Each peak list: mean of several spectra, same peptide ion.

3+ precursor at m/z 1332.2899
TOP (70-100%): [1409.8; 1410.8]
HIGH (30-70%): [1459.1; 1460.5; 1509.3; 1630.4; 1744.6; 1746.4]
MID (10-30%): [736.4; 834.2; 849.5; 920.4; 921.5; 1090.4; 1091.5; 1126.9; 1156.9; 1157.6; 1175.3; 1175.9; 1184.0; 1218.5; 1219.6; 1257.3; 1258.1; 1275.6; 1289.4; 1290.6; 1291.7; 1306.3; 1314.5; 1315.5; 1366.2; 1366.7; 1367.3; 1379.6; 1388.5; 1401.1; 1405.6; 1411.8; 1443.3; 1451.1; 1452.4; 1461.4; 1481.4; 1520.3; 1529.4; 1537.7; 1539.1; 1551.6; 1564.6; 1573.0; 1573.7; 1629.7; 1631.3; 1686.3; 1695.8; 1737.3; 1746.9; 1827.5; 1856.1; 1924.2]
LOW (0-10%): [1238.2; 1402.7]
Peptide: GILGYTEDQVVSCGFNSNSHFSTFDAGAGIALNDNFVK
Confidence: confident
Modified residues: none
Chemical formula: C176H260N46O59S
Matched intensity: 43%
Residues the ladder does not order: G1-I2, G4-Y5, E7-Q9, C13-N16, S17-T23, F24-D25, G27-A28, A31-L32, N33-D34, N35-K38
Marked peaks: [(736.4, "y6 or y21-H2O^3"), (849.5, "y7 or b8"), (920.4, "y8"), (921.5, "y8 13C"), (1090.4, "y10"), (1091.5, "y10 13C"), (1156.9, "y22^2"), (1175.3, "b11"), (1218.5, "y12"), (1219.6, "y12 13C"), (1275.6, "y36^3"), (1289.4, "y13"), (1290.6, "y13 13C"), (1367.3, "y26^2"), (1460.5, "y28^2"), (1481.4, "b29^2"), (1509.3, "y29^2"), (1551.6, "y15"), (1564.6, "b31-H2O^2 or y30-H2O^2"), (1573.7, "b31^2 or y30^2"), (1630.4, "b32^2"), (1695.8, "y32^2"), (1744.6, "b34^2"), (1746.4, "y33^2"), (1856.1, "y35^2")]

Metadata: Source organism: Rattus norvegicus. Fragmentation used: CID. Fragment m/z values are accurate only to about 0.5.